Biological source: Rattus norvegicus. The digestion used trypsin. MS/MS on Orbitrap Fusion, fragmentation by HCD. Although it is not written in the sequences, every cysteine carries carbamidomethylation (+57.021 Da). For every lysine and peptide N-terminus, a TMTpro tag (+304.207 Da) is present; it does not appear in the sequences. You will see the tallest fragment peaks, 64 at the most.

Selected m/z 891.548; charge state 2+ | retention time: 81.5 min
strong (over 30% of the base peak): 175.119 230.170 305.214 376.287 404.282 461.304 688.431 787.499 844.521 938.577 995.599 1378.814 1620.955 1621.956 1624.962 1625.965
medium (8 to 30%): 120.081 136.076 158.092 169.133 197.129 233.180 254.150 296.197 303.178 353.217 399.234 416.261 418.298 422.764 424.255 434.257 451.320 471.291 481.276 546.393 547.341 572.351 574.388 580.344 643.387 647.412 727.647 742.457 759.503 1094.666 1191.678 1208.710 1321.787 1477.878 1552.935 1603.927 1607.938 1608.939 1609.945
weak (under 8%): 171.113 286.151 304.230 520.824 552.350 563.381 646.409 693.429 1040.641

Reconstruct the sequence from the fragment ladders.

The precursor m/z of 891.548 at charge 2+ translates to a neutral mass of 1781.081 Da.

For the y series, read from the C-terminus and start from water plus a proton (19.018):
y1 175.119: +156.101 = R
y 303.178: +128.059 = possibly Q, or A + G (order not shown)
y 416.261: +113.083 = L/I
y 572.351: +156.090 = possibly R, or G + V (order not shown)
y 643.387: +71.036 = A
y 742.457: +99.070 = V
y 938.577: +196.120 = possibly P + V (order not shown)
y 995.599: +57.022 = G
y 1094.666: +99.067 = V
y 1208.710: +114.044 = N
y 1321.787: +113.077 = L/I
y 1378.814: +57.027 = G
Spacing between the final y ion and MH+: 403.27 = V with the terminal +304.21

b ladder from the N-terminus, baseline proton = 1.007:
b1 404.282: +403.275 = V with the terminal +304.21
b2 461.304: +57.022 = G
b3 574.388: +113.084 = L/I
b4 688.431: +114.043 = N
b5 787.499: +99.068 = V
b6 844.521: +57.022 = G
b8 1040.641: +196.120 = possibly P + V (order not shown)

Putting the steps together: VGLNVG[196.120]VA[156.090]L[128.059]R. This is not a full sequence. I and L are not distinguished.

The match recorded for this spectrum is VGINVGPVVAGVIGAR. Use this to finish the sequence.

The gap of 196.120 is PV, calculated 196.121.
The gap of 156.090 is GV, calculated 156.090.
The gap of 128.059 is GA, calculated 128.059.
The peptide's calculated mass is 1781.085 Da.

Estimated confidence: almost certain
Peak assignments:
- y1-NH3, 158.092
- internal-PV-CO, 169.133
- internal-GI, 171.113
- y1, 175.119
- internal-PV, 197.129
- internal-VGP, 254.150
- y3-NH3, 286.151
- internal-PVV, 296.197
- y3, 303.178
- tag ion, 305.214
- internal-VGPV, 353.217
- a1, 376.287
- y4-NH3, 399.234
- b1, 404.282
- y4, 416.261
- internal-PVVAG, 424.255
- b2, 461.304
- a3, 546.393
- y6, 572.351
- b3, 574.388
- y7, 643.387
- b4, 688.431
- y8, 742.457
- a5, 759.503
- b5, 787.499
- b6, 844.521
- y10, 938.577
- y11, 995.599
- b8, 1040.641
- y12, 1094.666
- y13-NH3, 1191.678
- y13, 1208.710
- y14, 1321.787
- y15, 1378.814